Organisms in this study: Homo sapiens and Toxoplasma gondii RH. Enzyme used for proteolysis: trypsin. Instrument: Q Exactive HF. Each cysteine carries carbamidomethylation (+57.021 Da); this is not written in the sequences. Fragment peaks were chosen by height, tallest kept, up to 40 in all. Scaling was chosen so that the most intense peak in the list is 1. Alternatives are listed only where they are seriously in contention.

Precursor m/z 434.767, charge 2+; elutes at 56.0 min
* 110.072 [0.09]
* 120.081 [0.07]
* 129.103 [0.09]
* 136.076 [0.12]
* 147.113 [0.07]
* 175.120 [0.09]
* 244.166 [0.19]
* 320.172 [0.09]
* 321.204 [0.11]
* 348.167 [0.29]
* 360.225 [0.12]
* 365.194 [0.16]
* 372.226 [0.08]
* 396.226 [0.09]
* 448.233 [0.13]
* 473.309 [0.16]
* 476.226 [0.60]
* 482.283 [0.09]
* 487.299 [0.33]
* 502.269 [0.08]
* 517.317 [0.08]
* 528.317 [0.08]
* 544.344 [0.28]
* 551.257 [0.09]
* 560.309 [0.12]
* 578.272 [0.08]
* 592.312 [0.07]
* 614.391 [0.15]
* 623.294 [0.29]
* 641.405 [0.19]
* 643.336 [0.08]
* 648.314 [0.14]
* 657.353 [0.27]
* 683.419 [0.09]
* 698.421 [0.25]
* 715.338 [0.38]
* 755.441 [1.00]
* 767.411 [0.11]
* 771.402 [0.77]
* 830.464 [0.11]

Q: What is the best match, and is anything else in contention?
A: LGGPALNVK, 99%

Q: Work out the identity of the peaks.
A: y1 +K = 147.113, y3 +NV = 360.225, y4 +L = 473.309, y5 +A = 544.344, y6 +P = 641.405, y6²⁺ = 321.204, y7 +G = 698.421, y8 +G = 755.441, b5 = 396.226, y1-H2O = 129.103

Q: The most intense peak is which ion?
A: m/z 755.441 is due to y8, that is, the last 8 residues (GGPALNVK), charge 1+.

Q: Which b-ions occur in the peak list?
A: b5.

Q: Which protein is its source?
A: Anonymous antigen-1 (TGVEG_312630, A0A125YHE8, Toxoplasma gondii), residues 1973 to 1981; the same sequence is also encoded elsewhere (other genes: 1).

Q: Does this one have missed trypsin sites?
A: No, none.